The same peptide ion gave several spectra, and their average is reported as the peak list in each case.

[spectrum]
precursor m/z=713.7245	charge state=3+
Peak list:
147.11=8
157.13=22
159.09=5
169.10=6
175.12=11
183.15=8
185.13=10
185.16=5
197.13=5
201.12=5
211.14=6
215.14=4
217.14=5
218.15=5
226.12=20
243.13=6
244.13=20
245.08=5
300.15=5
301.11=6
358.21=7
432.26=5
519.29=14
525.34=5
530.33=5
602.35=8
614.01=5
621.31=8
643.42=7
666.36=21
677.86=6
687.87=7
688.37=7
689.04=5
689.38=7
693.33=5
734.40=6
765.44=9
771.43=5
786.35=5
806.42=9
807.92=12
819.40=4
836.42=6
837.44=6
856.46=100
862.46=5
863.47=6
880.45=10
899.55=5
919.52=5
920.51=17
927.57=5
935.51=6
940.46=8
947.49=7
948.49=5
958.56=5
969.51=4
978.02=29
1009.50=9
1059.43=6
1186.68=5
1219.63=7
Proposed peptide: NGQIMLQPAATSNGLLLLER (highly likely, 90%)
Theoretical neutral mass: 2138.1518 Da; Share of listed intensity explained: 8%; Bond coverage: 6 of 19; From protein: Periplasmic alpha-amylase (malS, P25718); Organism: Escherichia coli; Stretches of unproven order: N1-Q3, I4-A9, A10-S12, N13-L15, L17-E19
Fragment annotation:
| m/z | ion |
|---|---|
| 175.12 | y1 |
| 530.33 | y4 |
| 643.42 | y5 |
| 927.57 | y8 |
| 1186.68 | y11 |
| 920.51 | y17 2+ |

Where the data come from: In terms of species, the sample is from Escherichia coli. Note that fragmentation was by HCD.